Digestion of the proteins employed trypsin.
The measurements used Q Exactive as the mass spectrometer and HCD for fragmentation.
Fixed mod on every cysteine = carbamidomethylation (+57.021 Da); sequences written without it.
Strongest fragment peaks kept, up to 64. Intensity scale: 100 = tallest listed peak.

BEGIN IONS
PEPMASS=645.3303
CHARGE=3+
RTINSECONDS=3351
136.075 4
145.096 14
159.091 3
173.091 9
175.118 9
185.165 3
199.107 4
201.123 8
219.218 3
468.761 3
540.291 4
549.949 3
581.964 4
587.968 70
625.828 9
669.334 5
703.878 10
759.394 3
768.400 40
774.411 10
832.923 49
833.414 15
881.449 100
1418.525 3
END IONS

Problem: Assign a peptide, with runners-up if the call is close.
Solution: ATPEERPK[GG]LEEFFAR
Match probability: 99%

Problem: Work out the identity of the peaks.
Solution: 175.118 = y1, 540.291 = y4, 669.334 = y5, 625.828 = y9++, 703.878 = y10++, 768.400 = y11++, 832.923 = y12++, 881.449 = y13++, 587.968 = y13+++, 173.091 = b2, 759.394 = y11-H2O++, 145.096 = a2, 199.107 = int. TP